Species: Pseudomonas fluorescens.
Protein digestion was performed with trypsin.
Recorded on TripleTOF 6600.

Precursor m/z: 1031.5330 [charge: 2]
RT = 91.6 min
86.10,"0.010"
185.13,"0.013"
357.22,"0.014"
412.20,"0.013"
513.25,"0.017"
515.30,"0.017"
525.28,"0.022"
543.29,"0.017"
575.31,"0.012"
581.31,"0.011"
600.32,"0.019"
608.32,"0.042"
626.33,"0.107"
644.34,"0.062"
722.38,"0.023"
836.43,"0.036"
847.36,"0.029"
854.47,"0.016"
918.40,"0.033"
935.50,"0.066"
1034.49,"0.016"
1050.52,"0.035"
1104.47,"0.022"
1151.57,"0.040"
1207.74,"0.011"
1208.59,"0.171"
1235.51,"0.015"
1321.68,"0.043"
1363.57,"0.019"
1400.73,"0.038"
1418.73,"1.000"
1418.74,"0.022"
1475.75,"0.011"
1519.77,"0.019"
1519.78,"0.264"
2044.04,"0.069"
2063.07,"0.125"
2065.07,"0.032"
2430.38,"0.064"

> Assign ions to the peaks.
575.31: y5; 722.38: y6; 836.43: y7; 935.50: y8; 1050.52: y9; 1151.57: y10; 1208.59: y11; 1321.68: y12; 1418.73: y13; 1519.77: y14; 185.13: b2; 357.22: b4; 543.29: b5; 644.34: b6; 854.47: b8; 1400.73: y13-H2O; 525.28: b5-H2O; 626.33: b6-H2O; 515.30: a5; 86.10: L/I immonium

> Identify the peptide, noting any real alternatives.
IAATWTPIGTDVNFGEITR (95%); else LAATWTPLGTDVNFGEITR (5%)